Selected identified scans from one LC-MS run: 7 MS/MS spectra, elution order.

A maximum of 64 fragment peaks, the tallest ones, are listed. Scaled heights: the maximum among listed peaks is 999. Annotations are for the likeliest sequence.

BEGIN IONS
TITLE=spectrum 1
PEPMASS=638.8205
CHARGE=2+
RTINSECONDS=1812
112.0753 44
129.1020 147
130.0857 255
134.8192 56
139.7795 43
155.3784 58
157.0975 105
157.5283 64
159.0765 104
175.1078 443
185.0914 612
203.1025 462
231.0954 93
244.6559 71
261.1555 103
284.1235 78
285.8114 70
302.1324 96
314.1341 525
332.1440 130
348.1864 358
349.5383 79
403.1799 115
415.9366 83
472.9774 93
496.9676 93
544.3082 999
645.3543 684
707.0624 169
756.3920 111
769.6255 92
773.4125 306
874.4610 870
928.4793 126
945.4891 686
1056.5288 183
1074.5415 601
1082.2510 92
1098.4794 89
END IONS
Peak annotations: y2 +NK (261.16), y3 +S (348.19), y5 +PV (544.31), y6 +T (645.35), y7 +Q (773.41), y8 +T (874.46), y9 +A (945.49), y10 +E (1074.54), b2 +TT (203.10), b3 +E (332.14), b4 +A (403.18), y1-H2O (129.10), y1-NH3 (130.09), y7-NH3 (756.39), y9-NH3 (928.48), y10-H2O (1056.53), b2-H2O (185.09), b3-H2O (314.13), a2 (175.11), int TE (231.10), int TEA-H2O (284.12), int TEA (302.13)
Best hit: TTEATQTPVSNK (confident, 99%)

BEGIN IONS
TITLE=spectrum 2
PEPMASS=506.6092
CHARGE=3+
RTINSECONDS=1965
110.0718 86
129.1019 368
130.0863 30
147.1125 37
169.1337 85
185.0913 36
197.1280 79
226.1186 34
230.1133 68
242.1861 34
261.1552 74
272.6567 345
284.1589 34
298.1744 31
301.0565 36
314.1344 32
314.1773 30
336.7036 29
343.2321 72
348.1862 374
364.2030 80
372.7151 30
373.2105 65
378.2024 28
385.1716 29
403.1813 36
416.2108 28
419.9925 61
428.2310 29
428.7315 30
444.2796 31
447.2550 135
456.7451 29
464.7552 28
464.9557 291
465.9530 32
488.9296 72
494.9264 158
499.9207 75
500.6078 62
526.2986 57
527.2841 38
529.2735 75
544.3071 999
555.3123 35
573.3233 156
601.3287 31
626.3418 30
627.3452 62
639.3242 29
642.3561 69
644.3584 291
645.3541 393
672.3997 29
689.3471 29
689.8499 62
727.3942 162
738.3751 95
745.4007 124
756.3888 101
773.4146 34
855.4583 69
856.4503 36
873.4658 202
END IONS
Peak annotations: y1 +K (147.11), y2 +N (261.16), y3 +S (348.19), y4 +V (447.26), y5 +P (544.31), y5^2 (272.66), y6 +T (645.35), y7 +Q (773.41), b2 +KL (242.19), b3 +T (343.23), b4 +T (444.28), b5 +E (573.32), b6 +A (644.36), b7 +T (745.40), b7^2 (373.21), b8 +Q (873.47), y1-H2O (129.10), y1-NH3 (130.09), y5-H2O (526.30), y5-NH3 (527.28), y7-NH3 (756.39), y7-H2O^2 (378.20), b5-H2O (555.31), b6-H2O (626.34), b7-H2O (727.39), b7-H2O^2 (364.20), b8-H2O (855.46), b8-H2O^2 (428.23), parent-H2O^3 (500.61), int PV-CO (169.13), int PV (197.13), int TQ (230.11), int PVS (284.16), int TPV (298.17), int TTEA (403.18), b8-H2O^2 M+1 (428.73)
Best hit: KLTTEATQTPVSNK (confident, 99%)

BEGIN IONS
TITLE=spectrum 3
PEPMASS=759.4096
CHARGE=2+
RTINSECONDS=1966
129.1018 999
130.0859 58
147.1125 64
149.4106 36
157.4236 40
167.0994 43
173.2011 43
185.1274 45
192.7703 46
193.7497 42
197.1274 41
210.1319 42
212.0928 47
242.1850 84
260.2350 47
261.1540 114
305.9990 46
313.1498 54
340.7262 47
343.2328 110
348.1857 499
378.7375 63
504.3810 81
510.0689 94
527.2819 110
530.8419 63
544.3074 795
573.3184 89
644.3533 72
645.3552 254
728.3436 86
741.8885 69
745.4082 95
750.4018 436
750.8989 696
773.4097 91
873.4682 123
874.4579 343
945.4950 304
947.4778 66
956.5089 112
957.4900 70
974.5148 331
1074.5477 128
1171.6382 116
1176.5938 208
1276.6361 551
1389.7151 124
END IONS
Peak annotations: y1 +K (147.11), y2 +N (261.15), y3 +S (348.19), y5 +PV (544.31), y6 +T (645.36), y7 +Q (773.41), y8 +T (874.46), y9 +A (945.50), y10 +E (1074.55), y12 +TT (1276.64), y13 +L (1389.72), b2 +KL (242.19), b3 +T (343.23), b5 +TE (573.32), b6 +A (644.35), b7 +T (745.41), b8 +Q (873.47), b9 +T (974.51), y1-H2O (129.10), y1-NH3 (130.09), y5-NH3 (527.28), b9-H2O (956.51), b9-NH3 (957.49), parent-H2O^2 (750.40), parent-NH3^2 (750.90), int PV (197.13)
Best hit: KLTTEATQTPVSNK (confident, 99%)

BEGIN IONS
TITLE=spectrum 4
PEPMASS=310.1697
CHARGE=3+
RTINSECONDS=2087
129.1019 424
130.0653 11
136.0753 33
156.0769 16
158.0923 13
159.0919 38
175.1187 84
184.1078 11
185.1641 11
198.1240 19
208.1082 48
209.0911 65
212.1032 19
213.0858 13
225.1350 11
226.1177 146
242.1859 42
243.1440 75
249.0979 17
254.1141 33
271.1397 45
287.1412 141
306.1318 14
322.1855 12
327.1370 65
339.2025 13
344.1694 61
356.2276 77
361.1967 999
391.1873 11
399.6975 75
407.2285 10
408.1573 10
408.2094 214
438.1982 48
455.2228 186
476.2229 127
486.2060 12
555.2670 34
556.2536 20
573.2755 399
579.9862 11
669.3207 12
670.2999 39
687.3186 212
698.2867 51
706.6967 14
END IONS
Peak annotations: y1 +R (175.12), y2 +W (361.20), y3 +D (476.22), y4 +P (573.28), y4^2 (287.14), y5 +N (687.32), y6^2 +K (408.21), b2 +IK (242.19), b3 +N (356.23), y1-NH3 (158.09), y4-H2O (555.27), y4-NH3 (556.25), y6-NH3^2 (399.70), b3-NH3 (339.20), int NP-CO (184.11), int NP (212.10), int PD (213.09), int KN (243.14), int KNPD (455.22), W immonium (159.09)
Best hit: IKNPDWR (confident, 99%)

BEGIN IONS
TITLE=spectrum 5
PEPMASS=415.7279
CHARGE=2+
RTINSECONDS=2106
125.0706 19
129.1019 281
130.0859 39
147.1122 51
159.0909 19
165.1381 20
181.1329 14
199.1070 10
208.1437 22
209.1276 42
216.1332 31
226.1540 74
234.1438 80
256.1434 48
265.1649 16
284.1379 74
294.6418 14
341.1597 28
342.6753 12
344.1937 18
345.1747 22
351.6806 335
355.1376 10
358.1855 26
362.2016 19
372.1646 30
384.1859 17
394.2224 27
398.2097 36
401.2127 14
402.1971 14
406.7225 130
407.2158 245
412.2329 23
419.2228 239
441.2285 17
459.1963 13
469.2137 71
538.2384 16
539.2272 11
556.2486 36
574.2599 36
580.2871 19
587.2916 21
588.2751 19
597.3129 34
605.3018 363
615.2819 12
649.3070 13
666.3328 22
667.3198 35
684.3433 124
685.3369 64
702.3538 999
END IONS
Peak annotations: y1 +K (147.11), y2 +S (234.14), y3 +Q (362.20), y4 +G (419.22), y5 +W (605.30), y6 +P (702.35), y6^2 (351.68), b2 +KP (226.15), b3 +W (412.23), b5 +GQ (597.31), b6 +S (684.34), b6^2 (342.68), y1-H2O (129.10), y1-NH3 (130.09), y2-H2O (216.13), y3-H2O (344.19), y3-NH3 (345.17), y4-H2O (401.21), y4-NH3 (402.20), y5-H2O (587.29), y5-NH3 (588.28), y5-NH3^2 (294.64), b2-H2O (208.14), b2-NH3 (209.13), b3-H2O (394.22), b5-NH3 (580.29), b6-H2O (666.33), b6-NH3 (667.32), parent-H2O^2 (406.72), parent-NH3^2 (407.22), int PW-CO (256.14), int PW (284.14), int PWG (341.16), int WGQ (372.16), int WGQS (459.20), int PWGQ (469.21), int PWGQS (556.25), W immonium (159.09)
Best hit: KPWGQSK (confident, 99%)

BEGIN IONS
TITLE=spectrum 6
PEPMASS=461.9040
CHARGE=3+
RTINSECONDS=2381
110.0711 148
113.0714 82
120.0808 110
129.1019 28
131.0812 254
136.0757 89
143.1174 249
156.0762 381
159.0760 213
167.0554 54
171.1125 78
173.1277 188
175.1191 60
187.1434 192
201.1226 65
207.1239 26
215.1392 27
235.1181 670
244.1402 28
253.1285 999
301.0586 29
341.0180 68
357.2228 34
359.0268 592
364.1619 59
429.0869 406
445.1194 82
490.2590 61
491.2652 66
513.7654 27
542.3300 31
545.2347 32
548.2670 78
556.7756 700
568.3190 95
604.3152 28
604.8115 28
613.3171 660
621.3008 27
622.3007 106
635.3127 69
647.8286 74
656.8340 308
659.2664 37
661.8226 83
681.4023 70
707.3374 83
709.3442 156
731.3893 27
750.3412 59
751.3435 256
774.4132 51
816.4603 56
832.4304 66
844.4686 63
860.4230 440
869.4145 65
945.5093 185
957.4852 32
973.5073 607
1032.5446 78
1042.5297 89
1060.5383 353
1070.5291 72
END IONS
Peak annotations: y1 +H (156.08), y2 +P (253.13), y4 +YE (545.23), y7 +PLN (869.41), y9^2 +SR (556.78), y10^2 +L (613.32), y11^2 +S (656.83), b2 +AS (159.08), y2-H2O (235.12), y3-H2O (364.16), y9-NH3^2 (548.27), y10-H2O^2 (604.32), y11-H2O^2 (647.83), a2 (131.08), int LSR (357.22), H immonium (110.07), Y immonium (136.08), y10-H2O^2 M+1 (604.81)
Best hit: ASLSRPLNYEPH (confident, 99%)

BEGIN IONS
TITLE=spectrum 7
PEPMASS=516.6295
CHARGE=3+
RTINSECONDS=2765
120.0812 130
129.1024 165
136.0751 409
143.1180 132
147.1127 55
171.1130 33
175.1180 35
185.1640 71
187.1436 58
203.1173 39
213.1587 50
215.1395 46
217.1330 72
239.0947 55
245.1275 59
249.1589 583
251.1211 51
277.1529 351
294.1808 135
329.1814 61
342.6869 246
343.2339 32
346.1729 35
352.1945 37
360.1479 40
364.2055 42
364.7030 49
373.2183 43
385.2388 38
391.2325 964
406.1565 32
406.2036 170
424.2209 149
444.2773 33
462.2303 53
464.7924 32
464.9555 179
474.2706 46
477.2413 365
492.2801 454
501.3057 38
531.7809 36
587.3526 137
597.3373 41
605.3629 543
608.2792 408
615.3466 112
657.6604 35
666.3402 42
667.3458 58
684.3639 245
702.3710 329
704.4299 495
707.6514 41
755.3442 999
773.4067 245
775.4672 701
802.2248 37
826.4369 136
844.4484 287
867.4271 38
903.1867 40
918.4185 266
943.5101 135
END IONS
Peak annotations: y1 +K (147.11), y2 +F (294.18), y3 +P (391.23), y4 +T (492.28), y5 +I (605.36), y6 +V (704.43), y7 +A (775.47), b3 +KTI (343.23), b4 +T (444.28), b5 +G (501.31), b6 +N (615.35), b7 +S (702.37), b8 +A (773.41), b9 +A (844.45), b10 +V (943.51), y1-H2O (129.10), y2-NH3 (277.15), y4-H2O (474.27), y5-H2O (587.35), b6-H2O (597.34), b7-H2O (684.36), b7-H2O^2 (342.69), b9-H2O (826.44), int AV-CO (143.12), int AV (171.11), int VI-CO (185.16), int TI-CO (187.14), int VI (213.16), int TI (215.14), int PF-CO (217.13), int PF (245.13), int SAAV (329.18), int TPF (346.17), int TGNS (360.15), F immonium (120.08)
Best hit: KTITGNSAAVITPFK (confident, 99%)

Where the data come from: Source species: Homo sapiens. Fragmentation | HCD.